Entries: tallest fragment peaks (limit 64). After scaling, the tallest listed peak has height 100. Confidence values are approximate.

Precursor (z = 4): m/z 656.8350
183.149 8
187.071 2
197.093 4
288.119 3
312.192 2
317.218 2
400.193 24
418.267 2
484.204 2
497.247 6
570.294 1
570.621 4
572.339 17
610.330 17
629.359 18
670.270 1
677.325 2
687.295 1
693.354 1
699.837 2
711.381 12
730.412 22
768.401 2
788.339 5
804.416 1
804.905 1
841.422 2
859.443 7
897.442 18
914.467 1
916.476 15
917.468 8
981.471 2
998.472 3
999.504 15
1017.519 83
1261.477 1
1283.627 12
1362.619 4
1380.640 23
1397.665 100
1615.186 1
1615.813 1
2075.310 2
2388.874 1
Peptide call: RQDPLTGEKEENPITGETGPGTGLK
Match probability: 0.99
PTMs: none
Chemical formula: C110H182N32O42
Monoisotopic mass: 2623.3089 Da
Species: Sordaria macrospora
Measured neutral mass: 2623.311 Da
Order taken from the database: R1-D3, K9-E11, P13-I14, P20-G21, G23-K25
Assignments: internal GE (187.071) | internal TGE (288.119) | internal PLT (312.192) | y3+ (317.218) | b3+ (400.193) | y4+ (418.267) | b4+ (497.247) | b15+++ (570.294) | y6+ (572.339) | b5+ (610.330) | y7+ (629.359) | b6+ (711.381) | y8+ (730.412) | b7+ (768.401) | b14++ (804.416) | y9+ (859.443) | b8+ (897.442) | y10+ (916.476) | b18++ (998.472) | y11-H2O+ (999.504) | y11+ (1017.519) | b11+ (1283.627) | b12-NH3+ (1380.640) | b12+ (1397.665)

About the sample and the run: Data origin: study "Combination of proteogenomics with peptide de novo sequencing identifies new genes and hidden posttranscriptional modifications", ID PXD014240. The sample was obtained from Sordaria macrospora. Sample conditions: strain: R19027 (wild type); genotype: wild type; genome: PRJNA391581; material: mycelium; time: 7 days; medium: BMM liquid medium; method: trypsin digestion, pH 8. The protein sample was treated with trypsin for digestion.